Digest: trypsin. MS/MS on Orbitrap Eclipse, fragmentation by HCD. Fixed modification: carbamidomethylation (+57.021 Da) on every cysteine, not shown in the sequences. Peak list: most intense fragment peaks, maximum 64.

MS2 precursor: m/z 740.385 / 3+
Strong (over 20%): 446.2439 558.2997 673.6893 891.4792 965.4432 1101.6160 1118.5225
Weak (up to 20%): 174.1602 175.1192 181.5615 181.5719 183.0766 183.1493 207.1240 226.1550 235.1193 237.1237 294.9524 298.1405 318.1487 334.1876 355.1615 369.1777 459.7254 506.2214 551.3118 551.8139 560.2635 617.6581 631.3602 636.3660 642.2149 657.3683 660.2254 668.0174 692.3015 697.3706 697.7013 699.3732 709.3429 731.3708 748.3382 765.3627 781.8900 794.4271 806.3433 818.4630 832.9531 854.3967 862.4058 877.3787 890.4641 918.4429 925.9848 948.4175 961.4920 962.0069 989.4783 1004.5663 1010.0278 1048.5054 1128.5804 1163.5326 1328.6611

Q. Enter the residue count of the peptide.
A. 21 amino acid residues.

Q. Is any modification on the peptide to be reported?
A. The answer is yes: acetylation on the N-terminus and acetylation on K11.

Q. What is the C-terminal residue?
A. Arginine (R)

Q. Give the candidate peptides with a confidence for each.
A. [+42.0106]-SAPAADHNAAK[+42.0106]PIPHVPQASR
Conf.: 0.99

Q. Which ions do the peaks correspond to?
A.
ion	m/z
y(8)	891.4792
y(5)	558.2997
b(11)	1118.5225
y(8)^2	446.2439
y(19)^3	673.6893
y(10)	1101.6160
y(6)	657.3683
int(PH)	235.1193
b(10)	948.4175
b(13)	1328.6611
y(7)	794.4271
b(7)	692.3015
y(19)^2	1010.0278
b(9)	877.3787
y(15)^2	832.9531
y(1)	175.1192
b(15)^2	781.8900
b(3)	298.1405
int(PHV)	334.1876
int(PAAD)	355.1615
b(4)	369.1777
int(PH-CO)	207.1240
y(20)^3 iso1	697.7013
b(8)	806.3433
y(16)^2	890.4641
y(17)^2	925.9848
y(20)^3	697.3706
b(2)-H2O	183.0766
y(10)^2 iso1	551.8139
y(9)	1004.5663
y(10)^2	551.3118
y(11)^2	636.3660